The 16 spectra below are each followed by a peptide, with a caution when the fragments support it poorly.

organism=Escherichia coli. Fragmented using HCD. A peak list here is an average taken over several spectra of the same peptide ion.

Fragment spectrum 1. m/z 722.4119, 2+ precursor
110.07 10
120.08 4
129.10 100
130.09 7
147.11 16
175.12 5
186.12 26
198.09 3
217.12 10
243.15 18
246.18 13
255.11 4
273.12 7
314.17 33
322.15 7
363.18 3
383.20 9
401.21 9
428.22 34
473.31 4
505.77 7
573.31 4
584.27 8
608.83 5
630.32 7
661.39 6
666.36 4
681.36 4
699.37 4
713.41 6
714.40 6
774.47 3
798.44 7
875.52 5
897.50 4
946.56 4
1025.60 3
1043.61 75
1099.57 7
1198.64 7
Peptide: GTGGKPATLSTGAVVK (99%)
Chemical formula: C62H110N18O21; Share of listed intensity explained: 63%; Organism: Escherichia coli; Residues whose order the peaks leave open: G1-G4, S10-T11, G12-A13
Matched peaks: 147.11 is y1; 246.18 is y2; 473.31 is y5; 661.39 is y7; 774.47 is y8; 875.52 is y9; 946.56 is y10; 1043.61 is y11; 273.12 is b4; 401.21 is b5; 1099.57 is b13; 1198.64 is b14; 129.10 is y1-H2O; 130.09 is y1-NH3; 1025.60 is y11-H2O; 198.09 is b3-H2O; 255.11 is b4-H2O; 383.20 is b5-H2O; 505.77 is b12-H2O++; 713.41 is parent-H2O++; 243.15 is int(GGK)

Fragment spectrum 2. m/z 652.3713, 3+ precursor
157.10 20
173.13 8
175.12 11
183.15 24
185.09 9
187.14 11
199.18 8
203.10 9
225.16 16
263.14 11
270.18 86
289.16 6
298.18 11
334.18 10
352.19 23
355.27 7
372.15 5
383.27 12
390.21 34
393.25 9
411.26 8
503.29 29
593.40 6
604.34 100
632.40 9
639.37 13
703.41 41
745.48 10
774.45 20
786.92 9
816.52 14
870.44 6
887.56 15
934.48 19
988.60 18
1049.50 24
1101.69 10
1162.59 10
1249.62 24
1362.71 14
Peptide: GVLLPLLSLDC(+57.02)AVTITNR (99%)
Chemical formula: C86H151N23O26S; Share of listed intensity explained: 68%; Organism: Escherichia coli; Residues whose order the peaks leave open: G1-V2, P5-L6
Matched peaks: 175.12 is y1; 289.16 is y2; 390.21 is y3; 503.29 is y4; 604.34 is y5; 703.41 is y6; 774.45 is y7; 934.48 is y8; 1049.50 is y9; 1162.59 is y10; 1249.62 is y11; 1362.71 is y12; 786.92 is y14++; 157.10 is b2; 270.18 is b3; 383.27 is b4; 593.40 is b6; 355.27 is a4; 411.26 is int(PLLS); 639.37 is int(PLLSLD)

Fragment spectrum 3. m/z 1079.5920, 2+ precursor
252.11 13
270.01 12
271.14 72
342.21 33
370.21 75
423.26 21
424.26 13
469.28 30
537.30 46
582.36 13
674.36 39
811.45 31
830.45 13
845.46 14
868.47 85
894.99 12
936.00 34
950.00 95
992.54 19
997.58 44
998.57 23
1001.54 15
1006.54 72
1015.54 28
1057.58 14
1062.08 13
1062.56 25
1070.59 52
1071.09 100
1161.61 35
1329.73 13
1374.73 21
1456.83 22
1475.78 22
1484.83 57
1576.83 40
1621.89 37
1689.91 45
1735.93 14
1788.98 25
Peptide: GVNVVLTTGRPYAGVHNYLK (99%)
Chemical formula: C98H156N28O27; Share of listed intensity explained: 90%; Organism: Escherichia coli; Residues whose order the peaks leave open: G1-V2, G9-R10, P11-A13, G14-V15
Matched peaks: 423.26 is y3; 537.30 is y4; 674.36 is y5; 830.45 is y7; 1161.61 is y10; 1374.73 is y12; 1475.78 is y13; 1576.83 is y14; 1689.91 is y15; 845.46 is y15++; 1788.98 is y16; 894.99 is y16++; 1001.54 is y18++; 271.14 is b3; 370.21 is b4; 469.28 is b5; 582.36 is b6; 997.58 is b10; 1484.83 is b15; 1621.89 is b16; 811.45 is b16++; 1735.93 is b17; 868.47 is b17++; 950.00 is b18++; 1006.54 is b19++; 992.54 is y18-H2O++; 342.21 is a4; 1456.83 is a15; 1070.59 is parent-H2O++; 1071.09 is parent-NH3++; 252.11 is int(HN); 424.26 is y3 13C; 998.57 is b10 13C

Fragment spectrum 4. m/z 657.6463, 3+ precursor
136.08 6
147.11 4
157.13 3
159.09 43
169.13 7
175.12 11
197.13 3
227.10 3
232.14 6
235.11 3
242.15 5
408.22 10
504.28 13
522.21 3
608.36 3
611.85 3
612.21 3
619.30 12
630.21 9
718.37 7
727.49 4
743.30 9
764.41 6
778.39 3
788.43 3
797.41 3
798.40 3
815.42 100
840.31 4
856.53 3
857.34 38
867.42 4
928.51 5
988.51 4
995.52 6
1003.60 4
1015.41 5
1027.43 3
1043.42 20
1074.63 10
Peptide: HN(+0.98)DFDLNWIPVDSIER (99%)
Chemical formula: C88H127N23O29; Share of listed intensity explained: 78%; Organism: Escherichia coli; Residues whose order the peaks leave open: H1-D5, S13-E15
Matched peaks: 175.12 is y1; 504.28 is y4; 619.30 is y5; 718.37 is y6; 815.42 is y7; 408.22 is y7++; 928.51 is y8; 630.21 is b5; 743.30 is b6; 857.34 is b7; 1043.42 is b8; 522.21 is b8++; 797.41 is y7-H2O; 798.40 is y7-NH3; 612.21 is b5-H2O; 840.31 is b7-NH3; 1015.41 is a8; 169.13 is int(PV-CO); 197.13 is int(PV); 159.09 is imm. W

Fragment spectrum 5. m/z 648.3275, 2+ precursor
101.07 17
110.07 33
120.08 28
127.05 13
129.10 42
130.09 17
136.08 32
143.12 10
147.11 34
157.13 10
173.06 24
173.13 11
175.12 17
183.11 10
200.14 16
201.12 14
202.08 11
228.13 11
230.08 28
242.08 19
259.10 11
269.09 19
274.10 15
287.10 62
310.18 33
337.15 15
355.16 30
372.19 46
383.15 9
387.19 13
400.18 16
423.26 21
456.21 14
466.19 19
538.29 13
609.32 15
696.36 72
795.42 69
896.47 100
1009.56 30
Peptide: GN(+0.98)NLTVSADLYK (98%)
Chemical formula: C56H90N14O21; Share of listed intensity explained: 78%; Organism: Escherichia coli; Residues whose order the peaks leave open: G1-N2
Matched peaks: 147.11 is y1; 310.18 is y2; 423.26 is y3; 538.29 is y4; 609.32 is y5; 696.36 is y6; 795.42 is y7; 896.47 is y8; 1009.56 is y9; 173.06 is b2; 287.10 is b3; 400.18 is b4; 129.10 is y1-H2O; 130.09 is y1-NH3; 269.09 is b3-H2O; 383.15 is b4-NH3; 259.10 is a3; 372.19 is a4; 173.13 is int(TV-CO); 183.11 is int(TV-H2O); 200.14 is int(NL-CO); 201.12 is int(TV); 202.08 is int(N(+0.98)N-CO); 228.13 is int(NL); 230.08 is int(N(+0.98)N); 274.10 is int(SAD); 387.19 is int(SADL); 136.08 is imm. Y

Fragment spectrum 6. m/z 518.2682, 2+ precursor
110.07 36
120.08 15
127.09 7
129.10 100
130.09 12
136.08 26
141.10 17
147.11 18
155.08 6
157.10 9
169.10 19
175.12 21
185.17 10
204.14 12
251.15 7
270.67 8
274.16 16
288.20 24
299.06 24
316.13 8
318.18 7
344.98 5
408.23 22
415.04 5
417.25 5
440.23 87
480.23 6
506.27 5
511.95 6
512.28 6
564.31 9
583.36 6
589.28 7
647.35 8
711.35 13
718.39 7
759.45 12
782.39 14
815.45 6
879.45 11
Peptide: GVPAM(+15.99)FVNGK (99%)
Chemical formula: C46H74N12O13S; Share of listed intensity explained: 62%; Organism: Escherichia coli; Residues whose order the peaks leave open: G1-V2
Matched peaks: 147.11 is y1; 204.14 is y2; 318.18 is y3; 417.25 is y4; 564.31 is y5; 711.35 is y6; 782.39 is y7; 879.45 is y8; 440.23 is y8++; 157.10 is b2; 130.09 is y1-NH3; 647.35 is y6-CH4SO; 718.39 is y7-CH4SO; 815.45 is y8-CH4SO; 408.23 is y8-CH4SO++; 129.10 is a2; 141.10 is int(PA-CO); 169.10 is int(PA); 316.13 is int(PAM(+15.99)); 120.08 is imm. F

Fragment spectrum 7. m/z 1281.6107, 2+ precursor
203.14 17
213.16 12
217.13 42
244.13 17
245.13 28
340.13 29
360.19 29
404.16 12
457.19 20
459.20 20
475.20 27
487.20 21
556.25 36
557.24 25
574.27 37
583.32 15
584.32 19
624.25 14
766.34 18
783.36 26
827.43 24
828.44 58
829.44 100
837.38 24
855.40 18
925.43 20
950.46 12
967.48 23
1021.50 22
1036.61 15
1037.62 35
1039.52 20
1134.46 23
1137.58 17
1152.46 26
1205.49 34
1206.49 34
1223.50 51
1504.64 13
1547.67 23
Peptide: GMNTAVGDEGGYAPNLGSNAEALAVIA (90%)
Chemical formula: C108H172N30O40S; Share of listed intensity explained: 35%; Organism: Escherichia coli; Residues whose order the peaks leave open: G1-T4, G7-Y12, P14-L16, G17-V25, I26-A27
Matched peaks: 203.14 is y2; 404.16 is b4; 475.20 is b5; 574.27 is b6; 1152.46 is b12; 1223.50 is b13; 1547.67 is b16; 457.19 is b5-H2O; 556.25 is b6-H2O; 557.24 is b6-NH3; 1134.46 is b12-H2O; 1205.49 is b13-H2O; 1206.49 is b13-H2O 13C

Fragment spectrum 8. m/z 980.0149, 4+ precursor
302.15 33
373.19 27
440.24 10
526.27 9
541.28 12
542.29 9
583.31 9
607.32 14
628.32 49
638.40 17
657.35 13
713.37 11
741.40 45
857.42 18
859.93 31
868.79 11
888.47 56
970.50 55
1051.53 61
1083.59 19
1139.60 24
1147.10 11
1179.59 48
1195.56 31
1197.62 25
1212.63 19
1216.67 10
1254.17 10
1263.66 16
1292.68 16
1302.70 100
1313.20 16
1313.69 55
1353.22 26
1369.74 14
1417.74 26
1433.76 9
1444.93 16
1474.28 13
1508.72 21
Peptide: GLMAKPDGSIIETPITANFREGLNVLQYFISTHGAR (99%)
Chemical formula: C175H278N48O52S; Share of listed intensity explained: 85%; Organism: Escherichia coli; Residues whose order the peaks leave open: G1-M3, P6-D7, G8-S9, A17-N24, H33-R36
Matched peaks: 440.24 is y4; 541.28 is y5; 628.32 is y6; 741.40 is y7; 888.47 is y8; 1051.53 is y9; 526.27 is y9++; 1179.59 is y10; 1292.68 is y11; 1147.10 is y20++; 1197.62 is y21++; 1254.17 is y22++; 1302.70 is y23++; 868.79 is y23+++; 1353.22 is y24++; 1417.74 is y25++; 1474.28 is y26++; 1139.60 is y31+++; 302.15 is b3; 373.19 is b4; 713.37 is b7; 857.42 is b9; 970.50 is b10; 1083.59 is b11; 542.29 is b11++; 1212.63 is b12; 1313.69 is b13; 657.35 is b13++; 1263.66 is b24++; 1369.74 is b26++; 1433.76 is b27++; 583.31 is int(PDGSII)

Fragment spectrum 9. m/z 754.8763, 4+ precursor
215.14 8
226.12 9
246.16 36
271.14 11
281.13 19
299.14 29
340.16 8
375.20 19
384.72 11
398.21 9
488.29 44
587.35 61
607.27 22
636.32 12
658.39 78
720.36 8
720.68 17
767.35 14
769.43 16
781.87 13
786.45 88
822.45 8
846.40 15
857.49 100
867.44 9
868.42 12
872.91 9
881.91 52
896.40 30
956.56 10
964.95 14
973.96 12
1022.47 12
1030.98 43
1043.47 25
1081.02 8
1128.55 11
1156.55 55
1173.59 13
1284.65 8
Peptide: GRASYTMEFLKYDEAPSNVAQAVIEAR (99%)
Chemical formula: C132H206N36O43S; Share of listed intensity explained: 89%; Organism: Escherichia coli; Residues whose order the peaks leave open: G1-T6, Y12-D13, P16-S17, A26-R27
Matched peaks: 246.16 is y2; 375.20 is y3; 488.29 is y4; 587.35 is y5; 658.39 is y6; 786.45 is y7; 857.49 is y8; 956.56 is y9; 636.32 is b6; 767.35 is b7; 896.40 is b8; 1043.47 is b9; 1156.55 is b10; 1284.65 is b11; 781.87 is b13++; 846.40 is b14++; 881.91 is b15++; 973.96 is b17++; 1030.98 is b18++; 720.68 is b19+++; 769.43 is y7-NH3; 384.72 is y7-H2O++; 872.91 is b15-H2O++; 964.95 is b17-H2O++; 1022.47 is b18-NH3++; 1128.55 is a10; 271.14 is int(AQA); 281.13 is int(PSN-H2O); 299.14 is int(PSN); 398.21 is int(PSNV)

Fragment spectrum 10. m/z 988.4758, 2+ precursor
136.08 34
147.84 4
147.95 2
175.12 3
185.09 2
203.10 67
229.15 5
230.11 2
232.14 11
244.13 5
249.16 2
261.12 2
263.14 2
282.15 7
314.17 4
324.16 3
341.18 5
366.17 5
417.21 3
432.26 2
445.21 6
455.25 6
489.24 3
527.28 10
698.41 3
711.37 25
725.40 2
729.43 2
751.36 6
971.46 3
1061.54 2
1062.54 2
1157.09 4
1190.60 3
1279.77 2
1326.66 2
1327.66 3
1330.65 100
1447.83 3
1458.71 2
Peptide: GYVQAMHQSWLQDVASR (90%)
Chemical formula: C86H130N26O26S; Share of listed intensity explained: 13%; Organism: Escherichia coli; Residues whose order the peaks leave open: G1-M6, H7-Q8, S9-D13, V14-S16
Matched peaks: 175.12 is y1; 432.26 is y4; 1061.54 is y9; 1326.66 is y11; 136.08 is imm. Y; 1062.54 is y9 13C; 1327.66 is y11 13C

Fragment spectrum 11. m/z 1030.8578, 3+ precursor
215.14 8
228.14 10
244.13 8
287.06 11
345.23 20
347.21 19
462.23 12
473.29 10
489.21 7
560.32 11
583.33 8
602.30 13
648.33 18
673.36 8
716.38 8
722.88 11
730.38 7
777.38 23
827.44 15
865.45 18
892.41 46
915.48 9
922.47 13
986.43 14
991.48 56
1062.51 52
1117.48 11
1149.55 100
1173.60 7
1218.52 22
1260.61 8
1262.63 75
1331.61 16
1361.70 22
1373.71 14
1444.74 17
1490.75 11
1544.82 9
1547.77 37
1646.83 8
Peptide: GPGGGYLLGKDASSIAVGEVISAVDESVDATR (99%)
Chemical formula: C132H216N36O49; Share of listed intensity explained: 74%; Organism: Escherichia coli; Residues whose order the peaks leave open: G1-Y6, L8-S13, S14-I15, S27-V28, A30-R32
Matched peaks: 347.21 is y3; 462.23 is y4; 648.33 is y6; 777.38 is y7; 892.41 is y8; 991.48 is y9; 1062.51 is y10; 1149.55 is y11; 1262.63 is y12; 1361.70 is y13; 1490.75 is y14; 1547.77 is y15; 1646.83 is y16; 489.21 is b6; 602.30 is b7; 1173.60 is b13; 1373.71 is b15; 1444.74 is b16; 722.88 is b16++; 865.45 is b19++; 228.14 is int(AVG); 244.13 is int(KD)

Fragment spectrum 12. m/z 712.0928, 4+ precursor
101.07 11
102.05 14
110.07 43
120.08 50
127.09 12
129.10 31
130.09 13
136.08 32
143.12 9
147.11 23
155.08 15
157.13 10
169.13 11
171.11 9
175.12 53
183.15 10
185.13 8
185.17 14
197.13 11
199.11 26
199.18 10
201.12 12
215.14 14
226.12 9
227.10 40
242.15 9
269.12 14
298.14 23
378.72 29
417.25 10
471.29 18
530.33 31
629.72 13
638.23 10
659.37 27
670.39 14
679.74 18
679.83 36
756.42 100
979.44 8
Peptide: GPNMM(+15.99)IDEDTHAHLTPEAIPELLER (55%) / GPNM(+15.99)MIDEDTHAHLTPEAIPELLER (35%)
Organism: Escherichia coli
Matched peaks under the best match: 175.12 is y1; 417.25 is y3; 530.33 is y4; 659.37 is y5; 756.42 is y6; 378.72 is y6++; 155.08 is b2; 269.12 is b3; 127.09 is a2; 298.14 is int(PEA); 102.05 is imm. E; 110.07 is imm. H

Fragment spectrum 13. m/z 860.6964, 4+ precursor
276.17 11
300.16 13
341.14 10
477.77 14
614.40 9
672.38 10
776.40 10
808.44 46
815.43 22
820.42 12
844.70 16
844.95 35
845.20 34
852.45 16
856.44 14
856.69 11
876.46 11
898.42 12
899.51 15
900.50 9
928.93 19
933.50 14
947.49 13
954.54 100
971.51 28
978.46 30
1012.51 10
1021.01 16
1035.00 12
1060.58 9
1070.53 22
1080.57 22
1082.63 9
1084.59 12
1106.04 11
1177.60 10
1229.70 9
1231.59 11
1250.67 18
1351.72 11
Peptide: GSM(+15.99)DAHEVNSLREEITAVLAAFKPQDQVVLR (90%)
Chemical formula: C148H243N43O49S; Share of listed intensity explained: 52%; Organism: Escherichia coli; Residues whose order the peaks leave open: G1-E7, V8-A17, P24-D26, Q27-R31
Matched peaks: 614.40 is y5; 954.54 is y8; 477.77 is y8++; 1082.63 is y9; 1229.70 is y10; 899.51 is y24+++; 928.93 is b17++; 978.46 is b18++; 1035.00 is b19++; 1070.53 is b20++; 1106.04 is b21++; 844.70 is parent-CH4SO++++; 856.44 is parent-NH3++++; 341.14 is int(PQD); 844.95 is parent-CH4SO++++ 13C; 845.20 is parent-CH4SO++++ 13C2; 856.69 is parent-NH3++++ 13C

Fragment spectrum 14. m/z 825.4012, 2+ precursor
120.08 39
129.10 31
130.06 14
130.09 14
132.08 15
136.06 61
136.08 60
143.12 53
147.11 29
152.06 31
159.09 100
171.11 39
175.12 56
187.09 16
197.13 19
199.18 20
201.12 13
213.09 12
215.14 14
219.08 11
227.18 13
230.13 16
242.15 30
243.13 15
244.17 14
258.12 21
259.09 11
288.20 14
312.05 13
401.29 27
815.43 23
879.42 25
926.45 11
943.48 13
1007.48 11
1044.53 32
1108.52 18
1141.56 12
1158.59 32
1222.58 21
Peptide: GIAWNTQSEM(+15.99)DLLR (99%)
Chemical formula: C70H112N20O24S; Share of listed intensity explained: 48%; Organism: Escherichia coli; Residues whose order the peaks leave open: G1-I2, S8-D11
Matched peaks: 175.12 is y1; 288.20 is y2; 401.29 is y3; 879.42 is y7; 1007.48 is y8; 1108.52 is y9; 1222.58 is y10; 171.11 is b2; 242.15 is b3; 815.43 is y7-CH4SO; 943.48 is y8-CH4SO; 1044.53 is y9-CH4SO; 1158.59 is y10-CH4SO; 143.12 is a2; 159.09 is imm. W

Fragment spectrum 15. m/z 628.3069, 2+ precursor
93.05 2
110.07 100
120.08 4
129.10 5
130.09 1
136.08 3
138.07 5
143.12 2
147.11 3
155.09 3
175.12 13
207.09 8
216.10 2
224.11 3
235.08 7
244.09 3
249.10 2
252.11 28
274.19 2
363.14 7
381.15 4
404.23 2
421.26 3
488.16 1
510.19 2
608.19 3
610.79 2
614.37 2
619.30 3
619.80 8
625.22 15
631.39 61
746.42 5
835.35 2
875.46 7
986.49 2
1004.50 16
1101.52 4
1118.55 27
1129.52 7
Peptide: HNEEDPIFVR (99%)
Chemical formula: C55H82N16O18; Share of listed intensity explained: 89%; Organism: Escherichia coli; Residues whose order the peaks leave open: P6-I7
Matched peaks: 175.12 is y1; 274.19 is y2; 421.26 is y3; 631.39 is y5; 746.42 is y6; 875.46 is y7; 1004.50 is y8; 1118.55 is y9; 252.11 is b2; 381.15 is b3; 510.19 is b4; 625.22 is b5; 835.35 is b7; 404.23 is y3-NH3; 614.37 is y5-NH3; 986.49 is y8-H2O; 1101.52 is y9-NH3; 235.08 is b2-NH3; 363.14 is b3-H2O; 608.19 is b5-NH3; 224.11 is a2; 619.30 is parent-H2O++; 619.80 is parent-NH3++; 216.10 is int(NE-CO); 244.09 is int(NE); 488.16 is int(NEED); 110.07 is imm. H; 120.08 is imm. F

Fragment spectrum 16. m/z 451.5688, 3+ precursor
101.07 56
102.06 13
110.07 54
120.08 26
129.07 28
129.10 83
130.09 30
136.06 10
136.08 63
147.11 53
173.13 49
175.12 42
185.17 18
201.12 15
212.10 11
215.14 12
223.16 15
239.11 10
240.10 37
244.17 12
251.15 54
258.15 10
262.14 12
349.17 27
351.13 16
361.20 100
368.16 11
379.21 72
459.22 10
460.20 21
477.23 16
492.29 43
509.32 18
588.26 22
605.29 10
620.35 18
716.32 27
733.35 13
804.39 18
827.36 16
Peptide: HLQLQQQQSDK (99%)
Chemical formula: C56H93N19O20; Share of listed intensity explained: 63%; Organism: Escherichia coli; Residues whose order the peaks leave open: H1-L2
Matched peaks: 147.11 is y1; 262.14 is y2; 349.17 is y3; 477.23 is y4; 605.29 is y5; 733.35 is y6; 251.15 is b2; 379.21 is b3; 492.29 is b4; 620.35 is b5; 129.10 is y1-H2O; 130.09 is y1-NH3; 459.22 is y4-H2O; 460.20 is y4-NH3; 588.26 is y5-NH3; 716.32 is y6-NH3; 361.20 is b3-H2O; 223.16 is a2; 101.07 is imm. Q; 110.07 is imm. H